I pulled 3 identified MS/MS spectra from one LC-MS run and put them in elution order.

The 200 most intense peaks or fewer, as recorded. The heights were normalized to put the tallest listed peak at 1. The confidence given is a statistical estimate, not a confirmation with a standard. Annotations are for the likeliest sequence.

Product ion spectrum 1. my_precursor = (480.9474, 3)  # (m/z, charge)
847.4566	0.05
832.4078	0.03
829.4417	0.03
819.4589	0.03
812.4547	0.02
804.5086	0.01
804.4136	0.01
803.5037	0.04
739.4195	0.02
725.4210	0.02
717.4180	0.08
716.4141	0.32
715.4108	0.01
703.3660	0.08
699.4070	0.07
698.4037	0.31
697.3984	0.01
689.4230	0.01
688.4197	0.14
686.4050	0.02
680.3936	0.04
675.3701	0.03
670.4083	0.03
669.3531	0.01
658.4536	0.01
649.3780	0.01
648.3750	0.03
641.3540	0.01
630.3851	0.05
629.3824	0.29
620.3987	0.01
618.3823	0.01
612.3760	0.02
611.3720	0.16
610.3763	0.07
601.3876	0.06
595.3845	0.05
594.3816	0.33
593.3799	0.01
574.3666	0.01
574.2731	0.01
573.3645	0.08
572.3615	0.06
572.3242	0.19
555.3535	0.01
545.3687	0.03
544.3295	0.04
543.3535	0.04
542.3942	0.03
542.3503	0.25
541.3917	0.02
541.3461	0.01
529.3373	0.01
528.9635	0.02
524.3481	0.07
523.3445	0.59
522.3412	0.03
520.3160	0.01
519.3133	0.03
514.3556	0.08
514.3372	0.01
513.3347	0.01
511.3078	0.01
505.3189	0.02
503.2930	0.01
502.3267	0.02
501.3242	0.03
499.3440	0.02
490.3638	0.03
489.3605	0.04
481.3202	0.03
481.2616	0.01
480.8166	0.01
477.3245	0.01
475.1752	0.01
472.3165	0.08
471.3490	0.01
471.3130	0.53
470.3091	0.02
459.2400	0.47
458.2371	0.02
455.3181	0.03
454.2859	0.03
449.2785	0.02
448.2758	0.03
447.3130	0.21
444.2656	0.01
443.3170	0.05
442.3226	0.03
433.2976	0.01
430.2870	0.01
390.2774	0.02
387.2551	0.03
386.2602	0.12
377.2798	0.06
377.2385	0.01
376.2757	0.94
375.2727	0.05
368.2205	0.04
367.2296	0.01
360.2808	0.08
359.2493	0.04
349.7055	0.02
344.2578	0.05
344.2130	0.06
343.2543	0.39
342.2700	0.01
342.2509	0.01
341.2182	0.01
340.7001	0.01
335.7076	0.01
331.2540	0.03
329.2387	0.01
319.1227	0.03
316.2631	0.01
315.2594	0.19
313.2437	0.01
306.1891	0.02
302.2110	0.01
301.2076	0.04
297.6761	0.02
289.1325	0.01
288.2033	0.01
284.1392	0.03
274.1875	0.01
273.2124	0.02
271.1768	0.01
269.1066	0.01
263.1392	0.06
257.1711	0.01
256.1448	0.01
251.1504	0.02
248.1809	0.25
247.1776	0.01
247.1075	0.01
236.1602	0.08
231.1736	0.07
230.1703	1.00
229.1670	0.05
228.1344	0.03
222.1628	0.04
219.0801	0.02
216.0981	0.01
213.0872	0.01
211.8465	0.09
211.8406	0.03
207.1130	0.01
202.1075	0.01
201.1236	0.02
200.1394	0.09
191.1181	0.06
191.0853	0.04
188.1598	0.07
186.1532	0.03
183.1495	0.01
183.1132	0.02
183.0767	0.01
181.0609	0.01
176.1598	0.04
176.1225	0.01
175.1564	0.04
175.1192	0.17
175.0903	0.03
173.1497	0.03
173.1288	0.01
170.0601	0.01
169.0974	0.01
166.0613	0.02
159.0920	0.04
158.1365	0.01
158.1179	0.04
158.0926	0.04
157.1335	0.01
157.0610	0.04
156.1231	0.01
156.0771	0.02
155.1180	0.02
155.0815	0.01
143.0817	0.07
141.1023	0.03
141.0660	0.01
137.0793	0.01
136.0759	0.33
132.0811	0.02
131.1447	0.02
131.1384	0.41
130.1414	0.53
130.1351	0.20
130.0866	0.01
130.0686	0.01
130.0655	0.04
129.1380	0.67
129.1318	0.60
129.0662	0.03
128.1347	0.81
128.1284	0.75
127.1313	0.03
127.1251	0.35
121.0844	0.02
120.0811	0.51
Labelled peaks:
* 376.2757 = y1 +K[+229.1629]
* 523.3445 = y2 +F
* 594.3816 = y3 +A
* 725.4210 = y4 +M
* 812.4547 = y5 +S
* 343.2543 = b1 +[+229.1629]-I
* 471.3130 = b2 +Q
* 542.3503 = b3 +A
* 629.3824 = b4 +S
* 716.4141 = b5 +S
* 847.4566 = b6 +M
* 359.2493 = y1-NH3
* 454.2859 = b2-NH3
* 611.3720 = b4-H2O
* 698.4037 = b5-H2O
* 829.4417 = b6-H2O
* 315.2594 = a1
* 443.3170 = a2
* 514.3556 = a3
* 601.3876 = a4
* 688.4197 = a5
* 819.4589 = a6
* 191.0853 = int. SM-CO
* 219.0801 = int. SM
* 120.0811 = imm(F)
* 230.1703 = intact tag
* 127.1251 = reporter ion
* 127.1313 = reporter ion
* 128.1284 = reporter ion
* 128.1347 = reporter ion
* 129.1318 = reporter ion
* 129.1380 = reporter ion
* 130.1351 = reporter ion
* 130.1414 = reporter ion
* 131.1384 = reporter ion
* 131.1447 = reporter ion
* 121.0844 = imm(F)+i
* 231.1736 = intact tag+i
* 316.2631 = a1+i
* 344.2578 = b1+i
* 377.2798 = y1+i
* 472.3165 = b2+i
* 524.3481 = y2+i
* 543.3535 = b3+i
* 595.3845 = y3+i
* 612.3760 = b4-H2O+i
* 630.3851 = b4+i
* 689.4230 = a5+i
* 699.4070 = b5-H2O+i
* 717.4180 = b5+i
Proposed peptides:
- [+229.1629]-IQASSMAFK[+229.1629] - secure, 99%
Protein: Transgelin-2 (Tagln2, Q9WVA4); Species: Mus musculus; Observed mass: 1439.820 Da

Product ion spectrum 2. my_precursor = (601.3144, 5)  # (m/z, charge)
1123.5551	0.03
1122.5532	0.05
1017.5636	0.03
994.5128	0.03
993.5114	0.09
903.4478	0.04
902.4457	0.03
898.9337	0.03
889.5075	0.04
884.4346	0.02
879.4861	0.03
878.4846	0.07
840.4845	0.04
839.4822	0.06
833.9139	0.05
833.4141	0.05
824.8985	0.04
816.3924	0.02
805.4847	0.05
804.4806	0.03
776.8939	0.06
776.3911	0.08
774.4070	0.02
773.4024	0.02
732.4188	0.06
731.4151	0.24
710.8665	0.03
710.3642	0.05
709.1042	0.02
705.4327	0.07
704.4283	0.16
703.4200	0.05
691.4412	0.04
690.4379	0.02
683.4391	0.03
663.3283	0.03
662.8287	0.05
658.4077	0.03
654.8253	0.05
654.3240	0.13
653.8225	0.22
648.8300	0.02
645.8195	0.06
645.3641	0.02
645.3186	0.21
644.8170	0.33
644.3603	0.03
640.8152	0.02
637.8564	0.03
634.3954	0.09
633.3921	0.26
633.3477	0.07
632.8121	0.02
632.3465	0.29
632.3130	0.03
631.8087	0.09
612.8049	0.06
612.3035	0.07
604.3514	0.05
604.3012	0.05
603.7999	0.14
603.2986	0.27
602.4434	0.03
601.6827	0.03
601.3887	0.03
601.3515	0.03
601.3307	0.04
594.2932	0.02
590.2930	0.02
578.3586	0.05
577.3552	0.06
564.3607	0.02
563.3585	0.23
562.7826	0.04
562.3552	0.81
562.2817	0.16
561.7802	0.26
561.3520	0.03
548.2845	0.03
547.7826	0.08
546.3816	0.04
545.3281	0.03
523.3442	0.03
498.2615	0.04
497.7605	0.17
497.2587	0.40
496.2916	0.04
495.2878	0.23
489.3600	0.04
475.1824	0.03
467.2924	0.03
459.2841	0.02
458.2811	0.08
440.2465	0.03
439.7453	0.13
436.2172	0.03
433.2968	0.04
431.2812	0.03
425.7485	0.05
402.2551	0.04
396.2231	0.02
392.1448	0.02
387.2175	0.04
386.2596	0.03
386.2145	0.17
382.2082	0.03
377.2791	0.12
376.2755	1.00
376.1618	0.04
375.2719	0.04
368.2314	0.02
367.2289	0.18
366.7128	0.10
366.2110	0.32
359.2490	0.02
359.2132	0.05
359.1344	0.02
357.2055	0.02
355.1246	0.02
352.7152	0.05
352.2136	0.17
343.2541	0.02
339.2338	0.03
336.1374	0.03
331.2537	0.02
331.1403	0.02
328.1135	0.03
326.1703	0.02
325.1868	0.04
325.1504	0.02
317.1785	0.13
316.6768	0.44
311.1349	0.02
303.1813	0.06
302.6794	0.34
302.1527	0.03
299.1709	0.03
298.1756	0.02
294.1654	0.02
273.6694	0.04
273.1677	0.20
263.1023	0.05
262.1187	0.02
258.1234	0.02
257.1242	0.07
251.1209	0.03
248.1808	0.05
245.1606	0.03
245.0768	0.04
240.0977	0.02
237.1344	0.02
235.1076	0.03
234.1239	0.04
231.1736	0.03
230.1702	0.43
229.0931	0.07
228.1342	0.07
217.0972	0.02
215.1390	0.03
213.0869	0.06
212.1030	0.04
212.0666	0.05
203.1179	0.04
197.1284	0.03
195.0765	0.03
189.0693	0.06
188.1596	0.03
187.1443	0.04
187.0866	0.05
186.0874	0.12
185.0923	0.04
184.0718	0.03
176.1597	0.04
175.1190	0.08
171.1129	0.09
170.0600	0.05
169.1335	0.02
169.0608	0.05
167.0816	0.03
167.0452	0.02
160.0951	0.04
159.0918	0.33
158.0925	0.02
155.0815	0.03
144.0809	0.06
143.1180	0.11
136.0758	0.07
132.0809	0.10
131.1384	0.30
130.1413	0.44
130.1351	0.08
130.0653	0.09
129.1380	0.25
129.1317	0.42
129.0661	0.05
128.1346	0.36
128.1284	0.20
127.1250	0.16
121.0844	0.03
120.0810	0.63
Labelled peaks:
* 376.2755 = y1 +K[+229.1629]
* 562.3552 = y2 +W
* 633.3921 = y3 +A
* 704.4283 = y4 +A
* 889.5075 = y6 +GQ
* 367.2289 = b1 +[+229.1629]-H
* 495.2878 = b2 +Q
* 632.3465 = b3 +H
* 316.6768 = b3^2
* 731.4151 = b4 +V
* 366.2110 = b4^2
* 878.4846 = b5 +F
* 439.7453 = b5^2
* 993.5114 = b6 +D
* 497.2587 = b6^2
* 1122.5532 = b7 +E
* 561.7802 = b7^2
* 612.3035 = b8^2 +T
* 662.8287 = b9^2 +T
* 776.3911 = b11^2 +LN
* 833.4141 = b12^2 +N
* 359.2490 = y1-NH3
* 545.3281 = y2-NH3
* 273.1677 = y2-NH3^2
* 357.2055 = b4-H2O^2
* 603.2986 = b8-H2O^2
* 653.8225 = b9-H2O^2
* 710.3642 = b10-H2O^2
* 824.8985 = b12-NH3^2
* 339.2338 = a1
* 467.2924 = a2
* 604.3514 = a3
* 703.4200 = a4
* 143.1180 = int. GL-CO
* 158.0925 = int. GQ-CO
* 171.1129 = int. GL
* 186.0874 = int. GQ
* 187.1443 = int. TL-CO
* 189.0693 = int. MG
* 197.1284 = int. TL-H2O
* 215.1390 = int. TL
* 228.1342 = int. LN
* 229.0931 = int. NN
* 234.1239 = int. NF-CO
* 235.1076 = int. FD-CO
* 237.1344 = int. HV
* 245.0768 = int. DE
* 257.1242 = int. GQA
* 258.1234 = int. AW
* 262.1187 = int. NF
* 263.1023 = int. FD
* 299.1709 = int. LGQ
* 302.1527 = int. MGL
* 336.1374 = int. FMG
* 376.1618 = int. NNF
* 392.1448 = int. FDE
* 120.0810 = imm(F)
* 159.0918 = imm(W)
* 230.1702 = intact tag
* 127.1250 = reporter ion
* 128.1284 = reporter ion
* 128.1346 = reporter ion
* 129.1317 = reporter ion
* 129.1380 = reporter ion
* 130.1351 = reporter ion
* 130.1413 = reporter ion
* 131.1384 = reporter ion
* 121.0844 = imm(F)+i
* 160.0951 = imm(W)+i
* 231.1736 = intact tag+i
* 273.6694 = y2-NH3^2+i
* 317.1785 = b3^2+i
* 366.7128 = b4^2+i
* 368.2314 = b1+i
* 377.2791 = y1+i
* 440.2465 = b5^2+i
* 496.2916 = b2+i
* 497.7605 = b6^2+i
* 498.2615 = b6^2+2i
* 562.2817 = b7^2+i
* 562.7826 = b7^2+2i
* 563.3585 = y2+i
* 564.3607 = y2+2i
* 603.7999 = b8-H2O^2+i
* 604.3012 = b8-H2O^2+2i
* 612.8049 = b8^2+i
* 633.3477 = b3+i
* 634.3954 = y3+i
* 654.3240 = b9-H2O^2+i
* 654.8253 = b9-H2O^2+2i
* 663.3283 = b9^2+i
* 705.4327 = y4+i
* 710.8665 = b10-H2O^2+i
* 732.4188 = b4+i
* 776.8939 = b11^2+i
* 833.9139 = b12^2+i
* 879.4861 = b5+i
* 994.5128 = b6+i
* 1123.5551 = b7+i
Proposed peptides:
- [+229.1629]-HQHVFDETTLNNFMGLGQAAWK[+229.1629] - secure, 99%
Protein: Fumarylacetoacetase (Fah, P35505); Species: Mus musculus; Observed mass: 3001.536 Da
Likely interfering peptide: [+229.1629]-EVWEELDGLDPNR (3+), giving y1 175.1190, y3 386.2145, b2 458.2811, b3 644.3603, b4 773.4024, b5 902.4457

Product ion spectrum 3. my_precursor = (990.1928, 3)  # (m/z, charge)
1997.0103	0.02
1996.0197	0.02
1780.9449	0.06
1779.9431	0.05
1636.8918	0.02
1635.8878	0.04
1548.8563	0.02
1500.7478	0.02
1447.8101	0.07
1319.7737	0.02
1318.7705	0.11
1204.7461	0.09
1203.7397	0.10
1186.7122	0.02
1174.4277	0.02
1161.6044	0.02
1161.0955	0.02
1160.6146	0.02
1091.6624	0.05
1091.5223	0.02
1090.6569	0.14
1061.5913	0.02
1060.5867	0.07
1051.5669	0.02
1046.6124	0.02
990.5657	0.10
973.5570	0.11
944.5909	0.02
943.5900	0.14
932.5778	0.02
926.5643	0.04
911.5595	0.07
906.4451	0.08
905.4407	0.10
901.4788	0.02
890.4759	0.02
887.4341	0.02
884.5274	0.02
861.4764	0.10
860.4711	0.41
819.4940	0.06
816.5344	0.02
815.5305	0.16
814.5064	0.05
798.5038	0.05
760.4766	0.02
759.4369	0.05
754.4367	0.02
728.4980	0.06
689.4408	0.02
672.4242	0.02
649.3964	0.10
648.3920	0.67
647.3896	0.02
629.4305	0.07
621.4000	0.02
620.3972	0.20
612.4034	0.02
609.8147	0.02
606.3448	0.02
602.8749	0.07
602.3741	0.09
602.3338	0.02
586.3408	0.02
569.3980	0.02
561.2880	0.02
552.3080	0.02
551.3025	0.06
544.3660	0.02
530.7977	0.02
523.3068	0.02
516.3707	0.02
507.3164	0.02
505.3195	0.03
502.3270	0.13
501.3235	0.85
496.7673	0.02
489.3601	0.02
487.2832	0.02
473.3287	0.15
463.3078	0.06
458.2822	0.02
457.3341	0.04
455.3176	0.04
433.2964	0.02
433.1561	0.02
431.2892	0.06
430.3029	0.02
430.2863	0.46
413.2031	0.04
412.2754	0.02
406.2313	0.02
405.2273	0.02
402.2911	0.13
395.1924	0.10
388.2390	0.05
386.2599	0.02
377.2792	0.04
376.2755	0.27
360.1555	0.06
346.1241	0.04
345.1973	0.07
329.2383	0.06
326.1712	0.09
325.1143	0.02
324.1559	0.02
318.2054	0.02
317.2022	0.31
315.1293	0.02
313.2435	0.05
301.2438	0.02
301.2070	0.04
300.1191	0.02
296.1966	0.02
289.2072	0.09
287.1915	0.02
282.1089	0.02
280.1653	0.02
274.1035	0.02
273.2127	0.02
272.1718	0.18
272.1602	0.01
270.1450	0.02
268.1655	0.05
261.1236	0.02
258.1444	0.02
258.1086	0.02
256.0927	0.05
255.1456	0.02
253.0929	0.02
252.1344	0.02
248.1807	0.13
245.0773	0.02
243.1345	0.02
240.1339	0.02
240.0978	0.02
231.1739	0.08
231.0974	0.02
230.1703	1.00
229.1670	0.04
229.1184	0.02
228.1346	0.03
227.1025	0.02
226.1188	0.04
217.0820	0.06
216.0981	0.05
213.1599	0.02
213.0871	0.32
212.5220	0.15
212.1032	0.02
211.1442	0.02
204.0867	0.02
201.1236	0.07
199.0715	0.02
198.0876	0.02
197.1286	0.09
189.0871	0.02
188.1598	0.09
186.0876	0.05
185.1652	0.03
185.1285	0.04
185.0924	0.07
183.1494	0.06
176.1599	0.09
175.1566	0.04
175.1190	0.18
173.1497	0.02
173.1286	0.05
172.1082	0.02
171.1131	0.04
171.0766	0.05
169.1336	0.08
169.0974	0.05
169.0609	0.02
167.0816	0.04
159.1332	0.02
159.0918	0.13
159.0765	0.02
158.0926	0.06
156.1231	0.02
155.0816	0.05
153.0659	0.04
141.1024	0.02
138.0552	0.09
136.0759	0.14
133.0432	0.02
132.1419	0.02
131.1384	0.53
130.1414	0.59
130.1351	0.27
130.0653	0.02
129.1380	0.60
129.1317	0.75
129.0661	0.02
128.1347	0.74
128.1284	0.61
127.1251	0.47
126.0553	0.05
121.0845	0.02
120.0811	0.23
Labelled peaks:
* 175.1190 = y1 +R
* 272.1718 = y2 +P
* 629.4305 = y3 +K[+229.1629]
* 728.4980 = y4 +V
* 815.5305 = y5 +S
* 943.5900 = y6 +Q
* 1090.6569 = y7 +F
* 1203.7397 = y8 +L
* 602.3741 = y8^2
* 1318.7705 = y9 +D
* 1447.8101 = y10 +E
* 1548.8563 = y11 +T
* 1635.8878 = y12 +S
* 1779.9431 = y14 +GS
* 890.4759 = y14^2
* 1996.0197 = y16 +SE
* 1161.0955 = y19^2 +PDL
* 317.2022 = b1 +[+229.1629]-S
* 430.2863 = b2 +L
* 501.3235 = b3 +A
* 648.3920 = b4 +F
* 860.4711 = b6 +PD
* 973.5570 = b7 +L
* 1060.5867 = b8 +S
* 158.0926 = y1-NH3
* 255.1456 = y2-NH3
* 612.4034 = y3-NH3
* 798.5038 = y5-NH3
* 926.5643 = y6-NH3
* 1186.7122 = y8-NH3
* 412.2754 = b2-H2O
* 289.2072 = a1
* 402.2911 = a2
* 473.3287 = a3
* 620.3972 = a4
* 171.0766 = int. ST-H2O
* 173.1286 = int. LS-CO
* 185.0924 = int. PD-CO
* 185.1285 = int. LA
* 189.0871 = int. ST
* 198.0876 = int. QS-H2O
* 199.0715 = int. SE-H2O
* 201.1236 = int. LS
* 213.0871 = int. PD
* 216.0981 = int. QS
* 217.0820 = int. SE
* 229.1184 = int. DL
* 231.0974 = int. TE
* 245.0773 = int. ED
* 256.0927 = int. SEG-H2O
* 274.1035 = int. SEG
* 326.1712 = int. PDL
* 346.1241 = int. TED
* 360.1555 = int. FPD
* 413.2031 = int. PDLS
* 433.1561 = int. STED
* 455.3176 = int. K[+229.1629]P
* 457.3341 = int. VK[+229.1629]
* 544.3660 = int. SVK[+229.1629]
* 672.4242 = int. QSVK[+229.1629]
* 120.0811 = imm(F)
* 230.1703 = intact tag
* 127.1251 = reporter ion
* 128.1284 = reporter ion
* 128.1347 = reporter ion
* 129.1317 = reporter ion
* 129.1380 = reporter ion
* 130.1351 = reporter ion
* 130.1414 = reporter ion
* 131.1384 = reporter ion
* 121.0845 = imm(F)+i
* 132.1419 = reporter ion+i
* 231.1739 = intact tag+i
* 318.2054 = b1+i
* 431.2892 = b2+i
* 502.3270 = b3+i
* 602.8749 = y8^2+i
* 621.4000 = a4+i
* 649.3964 = b4+i
* 816.5344 = y5+i
* 861.4764 = b6+i
* 944.5909 = y6+i
* 1061.5913 = b8+i
* 1091.6624 = y7+i
* 1161.6044 = y19^2+i
* 1204.7461 = y8+i
* 1319.7737 = y9+i
* 1636.8918 = y12+i
* 1780.9449 = y14+i
* 1997.0103 = y16+i
Proposed peptides:
- [+229.1629]-SLAFPDLSEGSSTEDLFQSVK[+229.1629]PR - secure, 99%
Protein: WASH complex subunit 2 (Washc2, Q6PGL7); Species: Mus musculus; Observed mass: 2967.557 Da

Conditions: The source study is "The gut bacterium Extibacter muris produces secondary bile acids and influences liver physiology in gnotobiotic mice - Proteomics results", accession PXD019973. Sampled organism(s): Mus musculus. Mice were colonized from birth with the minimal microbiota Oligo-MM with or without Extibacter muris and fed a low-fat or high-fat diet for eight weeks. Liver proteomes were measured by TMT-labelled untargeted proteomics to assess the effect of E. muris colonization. Sample conditions: material: liver. enzyme=trypsin. Instrument | Q Exactive HF.